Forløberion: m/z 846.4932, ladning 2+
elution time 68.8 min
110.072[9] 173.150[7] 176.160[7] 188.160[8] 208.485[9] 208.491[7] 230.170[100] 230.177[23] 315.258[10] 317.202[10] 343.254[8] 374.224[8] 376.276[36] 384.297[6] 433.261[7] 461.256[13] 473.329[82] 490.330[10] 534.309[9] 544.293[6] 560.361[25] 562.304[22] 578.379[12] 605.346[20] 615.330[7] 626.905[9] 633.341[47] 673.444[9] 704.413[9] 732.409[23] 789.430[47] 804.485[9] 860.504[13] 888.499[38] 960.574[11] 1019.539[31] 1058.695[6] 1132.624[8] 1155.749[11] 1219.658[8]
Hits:
- [+229.1629]-SGSTAVGVMISPK[+229.1629] 0.99
PTMs: a TMT 6/10/11-plex tag on the N-terminus and a TMT 6/10/11-plex tag on K13; Formula: C68[13C]8H132N16[15N]2O22S; Calculated mass: 1690.9693 Da; Mass error: +1.5 ppm; Bond coverage: 12 of 12; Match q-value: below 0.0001; Protein's organism: Homo sapiens; Observed mass: 1690.972 Da; Residues the ladder does not order: none
Fragment matches: whole tag at 230.170; b1 at 317.202; b2 at 374.224; y1 at 376.276; a3 at 433.261; b3 at 461.256; y2 at 473.329; a4 at 534.309; b4-H2O at 544.293; y3 at 560.361; b4 at 562.304; a5 at 605.346; b5-H2O at 615.330; b5 at 633.341; y4 at 673.444; a6 at 704.413; b6 at 732.409; b7 at 789.430; y5 at 804.485; a8 at 860.504; b8 at 888.499; y7 at 960.574; b9 at 1019.539; b10 at 1132.624; b11 at 1219.658

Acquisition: Sample origin: Homo sapiens. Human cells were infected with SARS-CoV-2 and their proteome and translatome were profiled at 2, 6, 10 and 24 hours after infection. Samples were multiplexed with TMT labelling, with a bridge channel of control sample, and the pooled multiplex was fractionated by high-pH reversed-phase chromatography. Conditions of this sample: run type: fraction series; material: cells; fraction: 7. The digesting enzyme was trypsin. Run on Q Exactive HF, fragmented with HCD.